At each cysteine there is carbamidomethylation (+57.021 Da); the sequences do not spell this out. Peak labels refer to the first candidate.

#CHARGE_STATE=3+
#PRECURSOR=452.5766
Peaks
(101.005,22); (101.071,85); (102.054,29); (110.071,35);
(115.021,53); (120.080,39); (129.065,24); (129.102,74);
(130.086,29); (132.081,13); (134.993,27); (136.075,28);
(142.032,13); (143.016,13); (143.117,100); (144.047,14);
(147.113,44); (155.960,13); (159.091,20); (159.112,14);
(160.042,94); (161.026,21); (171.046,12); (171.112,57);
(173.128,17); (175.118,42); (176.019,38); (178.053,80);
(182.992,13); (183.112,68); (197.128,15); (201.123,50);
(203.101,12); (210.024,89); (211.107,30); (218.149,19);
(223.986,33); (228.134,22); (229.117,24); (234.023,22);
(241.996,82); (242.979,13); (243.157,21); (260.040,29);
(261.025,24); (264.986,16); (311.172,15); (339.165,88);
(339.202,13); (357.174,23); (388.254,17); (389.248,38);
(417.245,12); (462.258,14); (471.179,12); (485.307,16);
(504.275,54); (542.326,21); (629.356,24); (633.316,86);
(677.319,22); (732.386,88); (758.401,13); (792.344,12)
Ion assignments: b3-H2O (339.165); imm Q (101.071); y1-H2O (129.102); a2 (201.123); y1 (147.113); b2-H2O (211.107); a1 (102.054); y1-NH3 (130.086); b2 (229.117); y6 (629.356); b3 (357.174); y4²⁺ (243.157); y5 (542.326); y3 (388.254); y4 (485.307)
Possible sequences: {"EVQLEQSGPQLK": 0.99}
Mass error: -0.9 ppm
Share of listed intensity explained: 26%
Backbone bonds with an ion: 7 of 11
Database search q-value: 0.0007
From protein: Immunoglobulin heavy chain variable region (IGHV, Q683Y7)
Residues: 1-12
Organism: Mus musculus
Stretches of unproven order: E1-V2, L4-Q6, Q10-L11

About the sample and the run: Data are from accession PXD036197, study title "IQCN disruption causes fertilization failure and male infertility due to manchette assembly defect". organism=Mus musculus. The sample: strain: C57BL/6J; material: testis; time: 8 weeks of age; extract: calmodulin immunoprecipitation eluate. Proteins were subjected to digestion with trypsin. Source instrument: Q Exactive HF. Note that fragments of known charge are reported as if singly charged.